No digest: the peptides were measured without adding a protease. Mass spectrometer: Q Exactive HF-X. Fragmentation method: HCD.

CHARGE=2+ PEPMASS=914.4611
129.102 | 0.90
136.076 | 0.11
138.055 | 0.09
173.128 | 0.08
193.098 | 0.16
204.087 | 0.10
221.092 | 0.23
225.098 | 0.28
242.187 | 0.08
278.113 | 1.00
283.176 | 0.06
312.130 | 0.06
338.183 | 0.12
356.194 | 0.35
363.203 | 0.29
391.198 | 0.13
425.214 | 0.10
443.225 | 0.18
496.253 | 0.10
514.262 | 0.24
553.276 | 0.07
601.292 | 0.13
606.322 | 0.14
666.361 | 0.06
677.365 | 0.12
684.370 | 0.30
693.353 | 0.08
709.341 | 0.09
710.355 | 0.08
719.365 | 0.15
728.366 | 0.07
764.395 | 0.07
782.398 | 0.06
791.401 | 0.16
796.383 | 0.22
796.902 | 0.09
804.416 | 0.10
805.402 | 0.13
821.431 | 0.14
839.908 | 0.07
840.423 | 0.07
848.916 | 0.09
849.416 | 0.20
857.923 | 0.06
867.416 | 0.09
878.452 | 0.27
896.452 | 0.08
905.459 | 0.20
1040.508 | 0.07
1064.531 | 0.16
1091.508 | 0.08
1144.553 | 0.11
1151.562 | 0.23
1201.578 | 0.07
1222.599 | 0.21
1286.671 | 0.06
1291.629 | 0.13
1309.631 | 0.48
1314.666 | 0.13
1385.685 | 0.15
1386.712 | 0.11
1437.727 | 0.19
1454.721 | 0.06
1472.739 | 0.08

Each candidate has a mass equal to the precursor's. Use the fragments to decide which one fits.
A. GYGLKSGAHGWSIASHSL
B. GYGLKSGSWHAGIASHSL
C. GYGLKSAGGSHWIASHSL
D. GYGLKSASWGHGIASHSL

It's D: GYGLKSASWGHGIASHSL.

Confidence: 99%
Interpreted peaks: b3+ at 278.113 | y13+ at 1309.631 | y3+ at 356.194 | y7+ at 684.370 | a4+ at 363.203 | int. SH at 225.098 | y9+ at 878.452 | y5+ at 514.262 | b2+ at 221.092 | y11+ at 1151.562 | b16-H2O++ at 796.383 | y12+ at 1222.599 | p-H2O++ at 905.459 | y14+ at 1437.727 | y4+ at 443.225 | y10+ at 1064.531 | a2+ at 193.098 | y14++ at 719.365 | b14+ at 1385.685 | y8+ at 821.431 | b6+ at 606.322 | y13-H2O+ at 1291.629 | b16++ at 805.402 | b4+ at 391.198 | b12++ at 601.292 | b13+ at 1314.666 | y3-H2O+ at 338.183 | b7+ at 677.365 | imm. Y at 136.076 | b11+ at 1144.553 | y5-H2O+ at 496.253 | y4-H2O+ at 425.214 | y16++ at 804.416 | b17++ at 848.916 | b14++ at 693.353 | int. LK at 242.187 | b15+ at 1472.739 | y14-H2O++ at 710.355 | b12+ at 1201.578 | b8+ at 764.395 | b17-H2O++ at 839.908 | y7-H2O+ at 666.361 | a13+ at 1286.671 | b15-H2O+ at 1454.721 | int. SHS at 312.130